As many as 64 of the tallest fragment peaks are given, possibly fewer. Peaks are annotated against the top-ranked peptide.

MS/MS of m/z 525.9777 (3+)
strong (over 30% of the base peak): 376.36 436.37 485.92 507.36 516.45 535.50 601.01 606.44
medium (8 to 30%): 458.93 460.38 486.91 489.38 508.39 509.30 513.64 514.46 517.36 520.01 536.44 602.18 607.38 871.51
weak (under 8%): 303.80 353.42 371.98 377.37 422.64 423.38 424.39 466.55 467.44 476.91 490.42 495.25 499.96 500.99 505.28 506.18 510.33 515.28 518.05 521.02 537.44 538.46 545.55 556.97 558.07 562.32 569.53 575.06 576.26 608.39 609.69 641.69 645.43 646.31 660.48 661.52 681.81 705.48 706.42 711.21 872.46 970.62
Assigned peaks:
376.36,y1
507.36,y2
606.44,y3
705.48,y4
645.43,b4
871.51,b6
436.37,b6^2+
970.62,b7
485.92,b7^2+
535.50,b8^2+
601.01,b9^2+
489.38,y2-H2O
520.01,parent-H2O^3+
377.37,y1 isotope
508.39,y2 isotope
607.38,y3 isotope
646.31,b4 isotope
872.46,b6 isotope
Rank 1: (+229.16)-TISNPEVVMK(+229.16)
Certainty: 0.99
Modifications: a TMT 6/10/11-plex tag on the N-terminus and a TMT 6/10/11-plex tag on K10 | Formula: C64[13C]8H124N14[15N]2O20S | Theoretical neutral mass: 1574.9108 Da | Precursor mass error: +0.3 ppm | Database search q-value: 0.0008 | Source protein: Afadin (AFDN, P55196) | Protein's organism: Homo sapiens

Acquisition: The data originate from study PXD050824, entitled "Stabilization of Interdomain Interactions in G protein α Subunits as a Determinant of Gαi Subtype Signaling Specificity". The sample was taken from Homo sapiens. The protease used was trypsin. These are CID spectra acquired on Orbitrap Fusion. Expect fragment mass errors of up to 0.5 m/z.